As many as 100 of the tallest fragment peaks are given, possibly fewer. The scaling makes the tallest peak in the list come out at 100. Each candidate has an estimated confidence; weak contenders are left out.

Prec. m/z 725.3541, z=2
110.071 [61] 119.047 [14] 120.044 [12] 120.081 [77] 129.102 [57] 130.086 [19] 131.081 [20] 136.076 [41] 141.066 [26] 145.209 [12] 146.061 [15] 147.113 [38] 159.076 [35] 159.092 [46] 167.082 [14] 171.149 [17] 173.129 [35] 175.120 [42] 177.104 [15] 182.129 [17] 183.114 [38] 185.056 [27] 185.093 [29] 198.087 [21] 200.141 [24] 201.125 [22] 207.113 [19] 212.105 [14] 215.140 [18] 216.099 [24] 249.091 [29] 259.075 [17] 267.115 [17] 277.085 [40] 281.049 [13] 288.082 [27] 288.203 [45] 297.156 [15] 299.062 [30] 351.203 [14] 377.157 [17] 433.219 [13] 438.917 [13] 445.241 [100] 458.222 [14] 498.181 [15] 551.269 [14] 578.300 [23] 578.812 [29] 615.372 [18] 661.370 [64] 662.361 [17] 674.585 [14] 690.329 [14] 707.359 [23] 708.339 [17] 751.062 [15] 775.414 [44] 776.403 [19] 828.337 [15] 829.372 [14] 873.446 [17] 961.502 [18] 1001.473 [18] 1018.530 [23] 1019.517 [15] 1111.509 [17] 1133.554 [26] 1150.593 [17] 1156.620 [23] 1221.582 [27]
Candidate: ASASDGSVC(cam)VLDLR
Confidence: 0.99
Modifications: carbamidomethylation on C9; Monoisotopic mass: 1448.6929 Da; Share of listed intensity explained: 17%; Bond coverage: 8 of 13; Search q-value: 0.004; Precursor neutral mass: 1448.694 Da; Specificity: one end was not made by the enzyme; Order not shown by the fragments: A1-S2, A3-S4, S7-V8, V10-D12
Labelled peaks:
* 288.203 = y2
* 775.414 = y6
* 175.120 = y1
* 159.076 = b2
* 141.066 = b2-H2O
* 1133.554 = y10
* 1018.530 = y9
* 131.081 = a2
* 961.502 = y8
* 615.372 = y5
* 212.105 = b3-H2O

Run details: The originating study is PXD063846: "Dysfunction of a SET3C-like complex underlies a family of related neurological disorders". Organism: Mus musculus. Protease used: trypsin. Fragmentation: HCD.